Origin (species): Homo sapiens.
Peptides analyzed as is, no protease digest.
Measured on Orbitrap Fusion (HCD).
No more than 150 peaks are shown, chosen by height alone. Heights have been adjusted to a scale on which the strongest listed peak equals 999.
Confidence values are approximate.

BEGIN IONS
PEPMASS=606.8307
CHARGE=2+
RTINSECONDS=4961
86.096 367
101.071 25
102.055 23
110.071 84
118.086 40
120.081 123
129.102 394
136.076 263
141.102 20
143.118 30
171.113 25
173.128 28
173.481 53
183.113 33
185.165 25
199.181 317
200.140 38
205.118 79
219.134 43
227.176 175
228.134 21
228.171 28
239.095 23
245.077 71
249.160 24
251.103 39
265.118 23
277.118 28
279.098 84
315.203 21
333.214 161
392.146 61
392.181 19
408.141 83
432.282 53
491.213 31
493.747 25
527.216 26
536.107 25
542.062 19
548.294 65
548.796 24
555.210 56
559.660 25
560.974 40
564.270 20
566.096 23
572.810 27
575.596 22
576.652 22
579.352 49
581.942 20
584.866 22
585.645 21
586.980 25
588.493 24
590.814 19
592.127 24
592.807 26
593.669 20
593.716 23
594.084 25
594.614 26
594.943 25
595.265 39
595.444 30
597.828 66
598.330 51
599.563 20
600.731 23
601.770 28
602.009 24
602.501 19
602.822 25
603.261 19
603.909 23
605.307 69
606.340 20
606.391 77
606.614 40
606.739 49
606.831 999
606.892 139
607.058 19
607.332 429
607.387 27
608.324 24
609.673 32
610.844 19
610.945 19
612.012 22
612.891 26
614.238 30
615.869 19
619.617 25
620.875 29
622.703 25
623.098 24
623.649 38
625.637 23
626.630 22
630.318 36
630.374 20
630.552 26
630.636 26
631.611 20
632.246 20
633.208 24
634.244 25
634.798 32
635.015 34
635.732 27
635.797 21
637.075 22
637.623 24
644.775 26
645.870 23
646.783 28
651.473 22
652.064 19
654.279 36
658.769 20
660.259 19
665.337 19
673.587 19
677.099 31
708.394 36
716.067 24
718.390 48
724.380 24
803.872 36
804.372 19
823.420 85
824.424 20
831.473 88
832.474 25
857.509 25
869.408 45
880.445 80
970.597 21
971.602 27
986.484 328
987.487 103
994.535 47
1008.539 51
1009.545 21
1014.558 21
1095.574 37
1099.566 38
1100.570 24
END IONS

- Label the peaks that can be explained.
  y1 118.086
y2 205.118
y3 333.214
y4 432.282
y5 579.352
y6 708.394
y7 823.420
y8 986.484
y8(2+) 493.747
y9 1099.566
b2 227.176
b7 880.445
b8 1008.539
b9 1095.574
b9(2+) 548.294
y3-H2O 315.203
a2 199.181
prec-H2O(2+) 597.828
prec(2+) 606.831
internal-VK 228.171
internal-DE 245.077
internal-YD-CO 251.103
internal-EF 277.118
internal-YD 279.098
internal-DEF 392.146
internal-LYD 392.181
internal-YDE 408.141
internal-DEFV 491.213
internal-YDEF 555.210
L/I immonium 86.096
E immonium 102.055
F immonium 120.081
Y immonium 136.076
b9(2+) 13C 548.796
prec-H2O(2+) 13C 598.330
prec(2+) 13C 607.332
y7 13C 824.424
y8 13C 987.487
b8 13C 1009.545
y9 13C 1100.570

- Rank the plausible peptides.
  LLYDEFVKSV
Confidence: confident, 99%
Next best: none

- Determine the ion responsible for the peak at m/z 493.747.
  m/z 493.747 corresponds to y8(2+), i.e. the last 8 residues (YDEFVKSV), charge 2+.

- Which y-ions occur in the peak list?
  y1, y2, y3, y4, y5, y6, y7, y8 and y9.

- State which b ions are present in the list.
  b2, b7, b8 and b9.

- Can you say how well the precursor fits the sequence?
  +2.5 ppm, based on a calculated m/z of 606.8292.